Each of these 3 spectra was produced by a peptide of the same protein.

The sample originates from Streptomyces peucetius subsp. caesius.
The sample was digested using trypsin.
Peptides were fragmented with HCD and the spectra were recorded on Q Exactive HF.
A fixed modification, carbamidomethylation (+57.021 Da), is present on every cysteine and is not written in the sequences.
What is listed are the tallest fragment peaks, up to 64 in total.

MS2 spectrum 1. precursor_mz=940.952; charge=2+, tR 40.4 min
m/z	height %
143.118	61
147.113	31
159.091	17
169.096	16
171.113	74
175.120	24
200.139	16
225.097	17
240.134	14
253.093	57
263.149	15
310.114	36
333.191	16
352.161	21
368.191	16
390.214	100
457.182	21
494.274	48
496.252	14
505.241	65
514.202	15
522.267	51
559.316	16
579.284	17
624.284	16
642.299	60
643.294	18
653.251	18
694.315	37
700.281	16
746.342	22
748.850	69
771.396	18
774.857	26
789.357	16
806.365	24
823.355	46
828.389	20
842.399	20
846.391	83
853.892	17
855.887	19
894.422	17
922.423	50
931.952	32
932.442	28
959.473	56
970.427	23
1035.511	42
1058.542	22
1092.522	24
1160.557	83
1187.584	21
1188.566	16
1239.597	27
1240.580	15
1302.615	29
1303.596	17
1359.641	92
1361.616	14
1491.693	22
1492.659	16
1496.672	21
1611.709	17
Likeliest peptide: AVVDHGDEVIGFHDGWK (99%)
Fragment matches:
a2	143.118
y1	147.113
immonium W	159.091
b2	171.113
int. DH-CO	225.097
int. DH	253.093
int. DHG	310.114
y2	333.191
int. VDH	352.161
y3	390.214
int. GFHD	457.182
a5	494.274
y4	505.241
b5	522.267
b6	579.284
y5-H2O	624.284
y5	642.299
y11-NH3(2+)	643.294
b7	694.315
b14(2+)	746.342
y13(2+)	748.850
b15(2+)	774.857
y6	789.357
y14(2+)	806.365
b8	823.355
y7-H2O	828.389
y7	846.391
y15(2+)	855.887
b9	922.423
prec-H2O(2+)	931.952
prec-NH3(2+)	932.442
y8	959.473
b10	1035.511
y9	1058.542
b11	1092.522
y10	1187.584
b12	1239.597
y11	1302.615
y12	1359.641
b14	1491.693
y13	1496.672
y14	1611.709

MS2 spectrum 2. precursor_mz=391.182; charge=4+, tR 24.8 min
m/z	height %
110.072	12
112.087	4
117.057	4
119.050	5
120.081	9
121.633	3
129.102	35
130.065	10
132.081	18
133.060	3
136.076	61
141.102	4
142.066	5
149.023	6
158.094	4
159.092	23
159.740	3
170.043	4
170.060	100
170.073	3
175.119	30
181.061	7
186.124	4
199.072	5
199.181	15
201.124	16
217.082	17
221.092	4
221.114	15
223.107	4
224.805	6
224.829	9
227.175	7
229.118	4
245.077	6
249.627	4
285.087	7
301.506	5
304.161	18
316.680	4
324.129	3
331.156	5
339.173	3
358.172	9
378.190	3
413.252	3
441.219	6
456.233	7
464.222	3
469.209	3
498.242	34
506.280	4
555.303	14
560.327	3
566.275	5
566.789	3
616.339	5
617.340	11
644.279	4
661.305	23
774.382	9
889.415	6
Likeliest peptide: WDEGGKDIYGHER (99%)
Fragment matches:
immonium H	110.072
immonium R-NH3	112.087
immonium Y	136.076
y1-NH3	158.094
immonium W	159.092
y1	175.119
y3(2+)	221.114
y4(2+)	249.627
y2	304.161
int. GHE	324.129
y5(2+)	331.156
int. GGKD	358.172
y3	441.219
y4	498.242
y10(2+)	566.275
y5-NH3	644.279
y5	661.305
y6	774.382
y7	889.415

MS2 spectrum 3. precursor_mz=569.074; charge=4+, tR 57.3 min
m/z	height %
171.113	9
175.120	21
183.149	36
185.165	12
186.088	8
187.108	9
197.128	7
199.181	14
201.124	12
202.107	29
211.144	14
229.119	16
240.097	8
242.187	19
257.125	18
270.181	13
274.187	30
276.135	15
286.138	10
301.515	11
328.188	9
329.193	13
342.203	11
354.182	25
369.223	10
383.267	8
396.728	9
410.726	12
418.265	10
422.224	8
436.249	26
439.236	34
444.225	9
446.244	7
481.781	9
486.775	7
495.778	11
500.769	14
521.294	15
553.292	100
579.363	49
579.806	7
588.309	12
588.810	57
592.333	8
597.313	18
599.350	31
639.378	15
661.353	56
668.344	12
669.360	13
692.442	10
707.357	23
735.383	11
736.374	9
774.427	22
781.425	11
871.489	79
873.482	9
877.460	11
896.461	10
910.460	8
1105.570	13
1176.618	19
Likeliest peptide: ARGHVADLGLDAIIPIGGEGTLK (99%)
Fragment matches:
int. VA	171.113
int. IP-CO	183.149
y4-NH3(2+)	201.124
int. IP	211.144
int. DL	229.119
y2-H2O	242.187
int. VAD	286.138
b7(2+)	354.182
b8(2+)	410.726
y4	418.265
b4	422.224
y9(2+)	436.249
b9(2+)	439.236
b10-H2O(2+)	486.775
b10(2+)	495.778
b5	521.294
b11(2+)	553.292
b12-H2O(2+)	579.806
b12(2+)	588.810
b6	592.333
y7	661.353
b7	707.357
y8	774.427
y9	871.489
b9	877.460
b11	1105.570
b12	1176.618

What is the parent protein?
ATP-dependent 6-phosphofructokinase (pfkA, A0ABY6I228).

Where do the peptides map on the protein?
AVVDHGDEVIGFHDGWK (26-42), ARGHVADLGLDAIIPIGGEGTLK (85-107), WDEGGKDIYGHER (233-245).

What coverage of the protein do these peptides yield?
The coverage comes to 53 of 341 residues, or 16%.